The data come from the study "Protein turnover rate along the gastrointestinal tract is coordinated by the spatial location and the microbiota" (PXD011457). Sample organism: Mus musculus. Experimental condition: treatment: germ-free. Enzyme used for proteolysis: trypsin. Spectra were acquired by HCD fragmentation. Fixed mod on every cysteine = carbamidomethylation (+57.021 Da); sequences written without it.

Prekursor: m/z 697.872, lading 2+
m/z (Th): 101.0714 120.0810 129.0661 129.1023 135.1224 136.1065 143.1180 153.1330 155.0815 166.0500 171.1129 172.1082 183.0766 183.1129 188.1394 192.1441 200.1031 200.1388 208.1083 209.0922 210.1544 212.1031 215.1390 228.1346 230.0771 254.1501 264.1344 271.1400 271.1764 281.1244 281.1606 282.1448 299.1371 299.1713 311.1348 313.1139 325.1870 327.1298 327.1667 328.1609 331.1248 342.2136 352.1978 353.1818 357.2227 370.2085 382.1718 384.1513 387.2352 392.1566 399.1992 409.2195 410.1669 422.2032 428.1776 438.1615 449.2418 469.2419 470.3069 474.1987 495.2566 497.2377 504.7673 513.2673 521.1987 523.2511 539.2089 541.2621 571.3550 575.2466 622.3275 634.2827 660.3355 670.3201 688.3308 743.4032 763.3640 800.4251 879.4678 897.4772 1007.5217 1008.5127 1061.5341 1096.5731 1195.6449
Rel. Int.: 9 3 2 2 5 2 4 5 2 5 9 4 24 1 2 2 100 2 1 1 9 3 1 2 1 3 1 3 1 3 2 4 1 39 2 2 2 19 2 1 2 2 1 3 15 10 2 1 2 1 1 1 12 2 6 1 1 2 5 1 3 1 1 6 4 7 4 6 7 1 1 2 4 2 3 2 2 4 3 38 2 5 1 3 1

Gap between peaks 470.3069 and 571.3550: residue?
Here the gap is 101.0481, a match for threonine (T) with its residue mass of 101.0477.

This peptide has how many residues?
It has 14 residues.

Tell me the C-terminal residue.
K (lysine).

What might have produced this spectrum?
AQVAQPGGDTIFGK[Label:13C(6)], probability 0.99

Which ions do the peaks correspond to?
200.1031  b2
299.1713  b3
897.4772  y9
183.0766  b2-NH3
327.1298  internal PGGD
357.2227  y3
370.2085  b4
101.0714  Imm-Q
210.1544  y2
171.1129  internal VA
571.3550  y5
541.2621  internal PGGDTI
428.1776  internal PGGDT
513.2673  y10^2+
135.1224  y1-H2O
1008.5127  y10-NH3
153.1330  y1
470.3069  y4
143.1180  internal VA-CO
282.1448  b3-NH3
800.4251  y8
172.1082  a2
212.1031  internal PGG
353.1818  b4-NH3
1096.5731  y11
120.0810  Imm-F
879.4678  y9-H2O
155.0815  internal PG
743.4032  y7
192.1441  y2-H2O
200.1388  internal QV-CO
281.1606  b3-H2O
136.1065  y1-NH3
342.2136  a4
1007.5217  y10-H2O
331.1248  internal GGDT
228.1346  internal QV
1195.6449  y12
271.1764  a3
230.0771  internal GGD
215.1390  internal TI
449.2418  y9^2+
352.1978  b4-H2O

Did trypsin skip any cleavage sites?
Count: 0.

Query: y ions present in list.
y1, y2, y3, y4, y5, y7, y8, y9, y10, y11 and y12.